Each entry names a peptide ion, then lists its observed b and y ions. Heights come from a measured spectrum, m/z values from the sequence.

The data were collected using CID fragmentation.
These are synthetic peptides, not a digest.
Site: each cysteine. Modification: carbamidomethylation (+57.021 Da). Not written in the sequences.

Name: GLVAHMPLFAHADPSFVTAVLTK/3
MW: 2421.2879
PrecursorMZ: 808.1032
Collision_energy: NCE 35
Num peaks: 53
248.160 1 y2
266.179 1 y5++
270.181 4 b3
305.163 1 b6++
341.218 3 b4
361.245 4 y3
366.237 1 y7++
410.231 1 b8++
460.313 4 y4
478.277 12 b5
483.287 1 y9++
519.284 4 b10++
531.350 5 y5
531.813 4 y10++
587.813 26 b11++
589.327 4 y11++
609.318 32 b6
623.332 19 b12++
632.398 7 y6
680.845 100 b13++
693.375 31 y13++
706.370 4 b7
728.893 10 y14++
729.372 9 b14++
731.466 11 y7
772.888 14 b15++
819.455 4 b8
846.422 7 b16++
858.970 3 y16++
878.535 3 y8
895.956 8 b17++
907.496 80 y17++
946.480 11 b18++
965.567 8 y9
966.523 11 b9
973.016 59 y18++
981.998 13 b19++
1031.533 25 b20++
1037.560 29 b10
1041.546 59 y19++
1062.619 90 y10
1077.064 25 y20++
1088.075 10 b21++
1126.598 8 y21++
1174.619 1 b11
1177.646 29 y11
1245.656 5 b12
1248.683 25 y12
1360.683 3 b13
1385.742 6 y13
1456.779 1 y14
1457.736 1 b14
1603.848 1 y15

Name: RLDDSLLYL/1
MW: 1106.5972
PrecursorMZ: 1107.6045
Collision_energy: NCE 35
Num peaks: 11
385.219 28 b3
408.249 1 y3
500.246 100 b4
587.278 6 b5
608.365 1 y5
700.362 9 b6
723.392 1 y6
813.446 19 b7
838.419 1 y7
951.503 1 y8
976.510 38 b8

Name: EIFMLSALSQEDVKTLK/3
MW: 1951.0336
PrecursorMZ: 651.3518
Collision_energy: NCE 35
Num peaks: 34
181.126 1 y3++
243.134 1 b2
245.173 1 y4++
260.197 1 y2
352.221 1 y6++
361.245 1 y3
390.202 1 b3
416.742 1 y7++
480.772 2 y8++
489.340 1 y4
521.243 1 b4
524.288 11 y9++
580.830 12 y10++
588.408 3 y5
616.348 38 y11++
634.327 2 b5
659.864 82 y12++
703.435 3 y6
716.406 100 y13++
721.359 1 b6
781.927 32 y14++
792.396 1 b7
796.405 1 b14++
832.477 1 y7
846.929 1 b15++
855.461 37 y15++
903.471 1 b16++
905.480 1 b8
912.003 1 y16++
960.536 1 y8
992.512 1 b9
1047.568 1 y9
1160.652 1 y10
1364.640 1 b12

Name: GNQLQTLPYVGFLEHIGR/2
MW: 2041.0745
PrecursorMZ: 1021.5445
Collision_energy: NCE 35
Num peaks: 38
300.130 1 b3
345.224 1 y3
413.214 2 b4
482.283 5 y4
514.288 1 y9++
541.273 1 b5
611.326 4 y5
642.321 2 b6
644.346 2 y11++
700.888 1 y12++
724.410 4 y6
751.412 1 y13++
755.405 7 b7
815.441 2 y14++
849.436 1 b15++
852.457 1 b8
871.478 5 y7
871.983 5 y15++
905.978 1 b16++
928.500 21 y8
934.489 1 b17++
936.012 2 y16++
1027.568 3 y9
1114.589 3 b10
1171.611 1 b11
1190.632 2 y10
1287.684 100 y11
1318.679 1 b12
1400.769 11 y12
1431.763 1 b13
1501.816 11 y13
1560.806 1 b14
1629.875 4 y14
1697.865 1 b15
1742.959 1 y15
1810.949 3 b16
1867.970 1 b17
1871.017 1 y16

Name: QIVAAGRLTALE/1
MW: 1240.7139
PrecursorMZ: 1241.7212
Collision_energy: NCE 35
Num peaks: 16
412.255 1 b4
433.229 1 y4
483.293 2 b5
540.314 1 b6
546.313 2 y5
696.415 14 b7
702.414 3 y6
759.436 8 y7
809.499 6 b8
830.473 7 y8
901.510 8 y9
910.547 6 b9
981.584 18 b10
1000.579 7 y10
1094.668 100 b11
1113.663 7 y11

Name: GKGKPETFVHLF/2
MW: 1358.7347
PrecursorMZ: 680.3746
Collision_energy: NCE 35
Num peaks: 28
243.145 1 b3
279.170 2 y2
299.171 1 b6++
371.240 8 b4
382.211 1 y6++
416.229 7 y3
423.229 1 b8++
446.732 1 y7++
468.293 1 b5
472.764 1 b9++
495.258 2 y8++
515.298 6 y4
541.293 37 b10++
559.306 1 y9++
587.816 7 y10++
597.835 100 b11++
651.864 69 y11++
662.366 14 y5
698.383 1 b7
763.414 3 y6
845.452 3 b8
892.456 1 y7
944.520 13 b9
989.509 31 y8
1081.579 5 b10
1117.604 1 y9
1174.625 3 y10
1194.663 1 b11

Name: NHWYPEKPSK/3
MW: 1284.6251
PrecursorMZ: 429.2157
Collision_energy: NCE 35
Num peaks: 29
147.113 8 y1
166.102 2 y3++
219.598 1 b3++
230.150 9 y4++
234.145 6 y2
252.109 69 b2
294.671 1 y5++
301.130 4 b4++
331.198 60 y3
343.198 72 y6++
349.656 5 b5++
414.177 9 b6++
424.729 2 y7++
438.188 26 b3
459.293 30 y4
478.225 1 b7++
517.769 81 y8++
526.751 5 b8++
570.267 39 b9++
586.298 33 y9++
588.335 21 y5
601.252 72 b4
685.388 100 y6
698.305 3 b5
827.347 19 b6
848.451 3 y7
955.442 3 b7
1034.531 1 y8
1052.495 1 b8

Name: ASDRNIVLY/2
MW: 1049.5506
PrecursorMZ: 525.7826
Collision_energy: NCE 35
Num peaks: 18
159.076 1 b2
182.081 27 y1
274.103 1 b3
295.165 55 y2
329.169 1 b6++
378.704 10 b7++
394.234 6 y3
430.204 1 b4
435.246 100 b8++
490.264 1 y8++
507.318 5 y4
544.247 1 b5
621.361 1 y5
657.331 14 b6
756.400 94 b7
777.462 1 y6
869.484 69 b8
892.489 1 y7

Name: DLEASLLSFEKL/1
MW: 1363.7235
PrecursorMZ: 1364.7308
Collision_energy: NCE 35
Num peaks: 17
389.239 1 y3
429.198 9 b4
516.230 9 b5
536.308 14 y4
623.340 77 y5
629.314 36 b6
736.424 49 y6
742.398 42 b7
829.430 27 b8
849.508 26 y7
936.540 40 y8
976.499 12 b9
1007.577 70 y9
1105.541 41 b10
1136.620 27 y10
1233.636 19 b11
1249.704 100 y11

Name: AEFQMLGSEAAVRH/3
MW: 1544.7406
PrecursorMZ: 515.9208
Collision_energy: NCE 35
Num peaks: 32
156.077 1 y1
201.087 13 b2
206.127 1 y3++
241.645 1 y4++
277.164 1 y5++
312.178 1 y2
348.155 2 b3
385.201 1 y7++
411.246 2 y3
413.712 10 y8++
470.254 7 y9++
476.214 2 b4
482.283 2 y4
535.774 11 y10++
553.320 1 y5
599.803 14 y11++
607.254 2 b5
673.338 100 y12++
682.363 1 y6
695.843 3 b13++
720.339 2 b6
737.859 6 y13++
769.395 1 y7
777.360 1 b7
826.417 1 y8
864.392 1 b8
939.501 1 y9
993.435 1 b9
1064.472 1 b10
1070.541 1 y10
1135.509 1 b11
1234.577 1 b12

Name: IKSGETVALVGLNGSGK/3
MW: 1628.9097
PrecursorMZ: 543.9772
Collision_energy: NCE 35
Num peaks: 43
165.113 1 b3++
193.624 1 b4++
204.134 4 y2
242.186 4 b2
258.145 1 b5++
288.161 2 y6++
291.166 3 y3
329.218 1 b3
348.188 10 y4
358.203 3 b7++
366.206 15 y8++
386.240 2 b4
393.721 12 b8++
422.748 8 y9++
450.263 27 b9++
458.267 10 y10++
462.231 18 y5
499.798 42 b10++
507.801 7 y11++
515.282 13 b5
528.308 27 b11++
558.325 12 y12++
575.315 27 y6
584.850 16 b12++
616.330 6 b6
632.336 100 y7
641.872 7 b13++
651.357 4 y14++
670.383 7 b14++
713.899 11 b15++
715.398 11 b7
731.405 21 y8
742.409 6 b16++
758.920 5 y16++
786.436 8 b8
844.489 5 y9
899.520 11 b9
915.526 2 y10
998.588 1 b10
1014.594 1 y11
1055.609 1 b11
1115.642 1 y12
1168.694 1 b12

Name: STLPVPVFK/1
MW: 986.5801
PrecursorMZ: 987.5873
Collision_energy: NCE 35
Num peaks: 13
294.181 7 y2
302.171 1 b3
393.250 6 y3
399.224 2 b4
490.302 100 y4
498.292 4 b5
589.371 2 y5
595.345 1 b6
686.424 66 y6
694.413 4 b7
799.508 7 y7
841.482 4 b8
900.555 1 y8